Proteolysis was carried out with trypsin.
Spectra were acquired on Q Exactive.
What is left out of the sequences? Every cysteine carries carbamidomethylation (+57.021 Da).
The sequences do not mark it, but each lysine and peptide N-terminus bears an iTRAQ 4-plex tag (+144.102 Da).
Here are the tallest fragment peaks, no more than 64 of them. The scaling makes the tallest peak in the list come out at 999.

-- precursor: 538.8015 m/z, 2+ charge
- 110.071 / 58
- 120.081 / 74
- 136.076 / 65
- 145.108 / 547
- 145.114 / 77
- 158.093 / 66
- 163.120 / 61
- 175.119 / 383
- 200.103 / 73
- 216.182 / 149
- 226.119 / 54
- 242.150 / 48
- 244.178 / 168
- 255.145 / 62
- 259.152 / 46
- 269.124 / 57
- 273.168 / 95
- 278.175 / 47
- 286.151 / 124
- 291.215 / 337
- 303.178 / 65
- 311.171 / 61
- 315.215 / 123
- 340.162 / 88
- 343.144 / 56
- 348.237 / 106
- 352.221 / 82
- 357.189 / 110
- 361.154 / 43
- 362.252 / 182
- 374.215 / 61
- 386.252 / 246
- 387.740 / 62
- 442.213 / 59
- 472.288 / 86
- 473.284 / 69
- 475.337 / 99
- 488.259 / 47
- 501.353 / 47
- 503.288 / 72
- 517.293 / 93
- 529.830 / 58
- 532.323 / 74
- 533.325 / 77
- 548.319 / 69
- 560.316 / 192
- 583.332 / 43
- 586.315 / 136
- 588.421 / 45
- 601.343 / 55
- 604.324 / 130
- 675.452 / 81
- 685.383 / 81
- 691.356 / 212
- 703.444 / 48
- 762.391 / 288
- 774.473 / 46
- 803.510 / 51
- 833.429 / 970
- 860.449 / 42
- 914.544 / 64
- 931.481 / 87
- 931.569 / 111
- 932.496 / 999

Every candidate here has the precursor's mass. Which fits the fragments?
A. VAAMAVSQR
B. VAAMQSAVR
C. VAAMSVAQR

C, sequence VAAMSVAQR. Matched ions (b and y): 10 for A, 9 for B and 13 for C.

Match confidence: near certain
Fragment matches: 175.119 = y1, 303.178 = y2, 374.215 = y3, 473.284 = y4, 560.316 = y5, 691.356 = y6, 762.391 = y7, 833.429 = y8, 244.178 = b1, 315.215 = b2, 386.252 = b3, 517.293 = b4, 604.324 = b5, 158.093 = y1-NH3, 286.151 = y2-NH3, 357.189 = y3-NH3, 586.315 = b5-H2O, 685.383 = b6-H2O, 216.182 = a1, 200.103 = internal-AQ, 361.154 = internal-AAMS, 145.108 = whole tag